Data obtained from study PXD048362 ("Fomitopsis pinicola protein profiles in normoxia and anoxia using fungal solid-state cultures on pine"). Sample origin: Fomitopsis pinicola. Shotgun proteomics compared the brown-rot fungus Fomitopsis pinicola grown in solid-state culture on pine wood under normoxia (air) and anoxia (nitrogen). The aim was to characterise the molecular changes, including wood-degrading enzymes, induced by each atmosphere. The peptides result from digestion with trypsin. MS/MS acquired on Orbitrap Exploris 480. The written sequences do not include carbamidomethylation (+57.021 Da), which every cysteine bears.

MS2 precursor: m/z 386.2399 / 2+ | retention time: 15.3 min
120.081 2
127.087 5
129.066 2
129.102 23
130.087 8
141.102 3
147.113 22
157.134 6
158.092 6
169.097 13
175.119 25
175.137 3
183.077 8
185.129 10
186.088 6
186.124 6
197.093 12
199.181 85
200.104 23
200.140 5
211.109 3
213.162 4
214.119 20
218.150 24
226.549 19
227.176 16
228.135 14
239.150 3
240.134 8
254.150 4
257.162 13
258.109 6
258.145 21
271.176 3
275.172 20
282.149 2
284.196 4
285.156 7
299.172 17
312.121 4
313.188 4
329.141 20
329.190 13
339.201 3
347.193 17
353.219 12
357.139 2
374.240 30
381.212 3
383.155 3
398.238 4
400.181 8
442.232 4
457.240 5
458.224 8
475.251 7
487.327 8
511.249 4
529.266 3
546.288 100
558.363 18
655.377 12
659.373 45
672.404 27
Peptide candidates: {"VNAIVQK": "very high"}
Cleavages seen: 6 of 6
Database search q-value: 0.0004
Observed mass: 770.465 Da
Order not fixed by the main ion series: none
Ion assignments:
120.081 2 ?
127.087 5 ?
129.066 2 ?
129.102 23 y1-H2O
130.087 8 y1-NH3
141.102 3 ?
147.113 22 y1
157.134 6 ?
158.092 6 ?
169.097 13 ?
175.119 25 ?
175.137 3 ?
183.077 8 ?
185.129 10 ?
186.088 6 ?
186.124 6 a2
197.093 12 b2-NH3
199.181 85 ?
200.104 23 ?
200.140 5 ?
211.109 3 ?
213.162 4 ?
214.119 20 b2
218.150 24 ?
226.549 19 ?
227.176 16 ?
228.135 14 ?
239.150 3 ?
240.134 8 ?
254.150 4 ?
257.162 13 a3
258.109 6 ?
258.145 21 y2-NH3
271.176 3 ?
275.172 20 y2
282.149 2 ?
284.196 4 int(AIV)
285.156 7 b3
299.172 17 int(NAI)
312.121 4 ?
313.188 4 ?
329.141 20 ?
329.190 13 ?
339.201 3 ?
347.193 17 ?
353.219 12 ?
357.139 2 ?
374.240 30 y3
381.212 3 b4-NH3
383.155 3 ?
398.238 4 b4
400.181 8 ?
442.232 4 ?
457.240 5 ?
458.224 8 ?
475.251 7 ?
487.327 8 y4
511.249 4 ?
529.266 3 ?
546.288 100 ?
558.363 18 y5
655.377 12 y6-NH3
659.373 45 ?
672.404 27 y6